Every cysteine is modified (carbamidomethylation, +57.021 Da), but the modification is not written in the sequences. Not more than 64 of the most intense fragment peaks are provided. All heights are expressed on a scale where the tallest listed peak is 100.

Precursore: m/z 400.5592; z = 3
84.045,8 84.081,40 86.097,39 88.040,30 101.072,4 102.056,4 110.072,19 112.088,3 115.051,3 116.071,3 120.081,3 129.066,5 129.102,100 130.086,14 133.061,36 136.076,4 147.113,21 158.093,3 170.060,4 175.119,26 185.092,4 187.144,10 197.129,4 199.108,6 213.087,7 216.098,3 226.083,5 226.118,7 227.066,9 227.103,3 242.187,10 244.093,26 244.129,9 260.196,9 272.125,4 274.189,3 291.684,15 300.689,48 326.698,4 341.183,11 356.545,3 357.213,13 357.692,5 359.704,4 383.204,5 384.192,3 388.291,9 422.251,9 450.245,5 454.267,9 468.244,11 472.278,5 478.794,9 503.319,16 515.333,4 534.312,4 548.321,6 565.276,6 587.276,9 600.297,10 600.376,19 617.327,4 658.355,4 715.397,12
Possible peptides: {"DQLKDPDKIK": "high, 99%"}
Modified residues: none
Theoretical neutral mass: 1198.6558 Da
Explained intensity: 71%
Bonds covered: 8 of 9
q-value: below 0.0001
Order not fixed by the main ion series: D1-Q2
Peak labels: Imm-Q-NH3 (84.05), Imm-K-NH3 (84.08), Imm-L/I (86.10), a(1) (88.04), Imm-Q (101.07), y(1)-H2O (129.10), y(1)-NH3 (130.09), y(1) (147.11), int(DP-CO) (185.09), int(DP) (213.09), a(2) (216.10), b(2)-H2O (226.08), b(2)-NH3 (227.07), y(2)-H2O (242.19), b(2) (244.09), int(KD) (244.13), y(2) (260.20), y(5)-H2O++ (291.68), y(5)++ (300.69), int(KDP) (341.18), int(LKD) (357.21), y(3) (388.29), y(7)++ (422.25), int(LKDP) (454.27), b(4)-NH3 (468.24), y(8)++ (478.79), y(4) (503.32), y(9)-NH3++ (534.31), b(5) (600.30), y(5) (600.38), y(6) (715.40)

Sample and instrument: The sample analysed here came from Myxococcus xanthus DK 1622. The sample: strain: DK1622 derivative. Cleavage enzyme: trypsin. The experiment used Q Exactive as its mass spectrometer.